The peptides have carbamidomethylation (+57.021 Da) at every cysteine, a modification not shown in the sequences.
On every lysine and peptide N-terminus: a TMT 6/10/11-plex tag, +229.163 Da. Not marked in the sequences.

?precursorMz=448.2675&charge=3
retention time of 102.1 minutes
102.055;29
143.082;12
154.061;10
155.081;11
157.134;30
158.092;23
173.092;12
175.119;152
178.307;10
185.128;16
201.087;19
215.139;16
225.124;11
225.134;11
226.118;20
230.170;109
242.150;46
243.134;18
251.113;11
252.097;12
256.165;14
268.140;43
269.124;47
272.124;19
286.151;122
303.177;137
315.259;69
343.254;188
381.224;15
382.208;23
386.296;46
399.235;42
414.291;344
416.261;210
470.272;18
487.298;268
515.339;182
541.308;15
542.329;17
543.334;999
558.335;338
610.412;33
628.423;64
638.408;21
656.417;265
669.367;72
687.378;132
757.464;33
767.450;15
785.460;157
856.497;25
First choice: LAELEAALQR
Match confidence: 99%
Formula: C56[13C]4H104N15[15N]O18 | Explained intensity: 94% | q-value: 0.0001 | From protein: Keratin, type II cytoskeletal 8 (Krt8, P11679) | Position in protein: 359-368 | Protein's organism: Mus musculus | Order not fixed by the main ion series: none
Fragment assignments: y1 +R at 175.119; y2 +Q at 303.177; y3 +L at 416.261; y4 +A at 487.298; y5 +A at 558.335; y6 +E at 687.378; b1 +L at 343.254; b2 +A at 414.291; b3 +E at 543.334; b4 +L at 656.417; b5 +E at 785.460; b6 +A at 856.497; y1-NH3 at 158.092; y2-NH3 at 286.151; y3-NH3 at 399.235; y4-NH3 at 470.272; y5-NH3 at 541.308; y6-H2O at 669.367; b4-H2O at 638.408; b5-H2O at 767.450; a1 at 315.259; a2 at 386.296; a3 at 515.339; a4 at 628.423; a5 at 757.464; int(AA) at 143.082; int(AL-CO) at 157.134; int(AE-CO) at 173.092; int(AL) at 185.128; int(AE) at 201.087; int(EL-CO) at 215.139; int(EL-H2O) at 225.124; int(LQ) at 242.150; int(EL) at 243.134; int(AAL) at 256.165; int(EAA) at 272.124; imm. E at 102.055; tag ion at 230.170

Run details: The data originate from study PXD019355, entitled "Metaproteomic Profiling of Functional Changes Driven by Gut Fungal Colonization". Source species: Mus musculus. Sample conditions: material: jejunal tissue. The protease here was trypsin. Instrument: Orbitrap Fusion Lumos; fragmentation: HCD.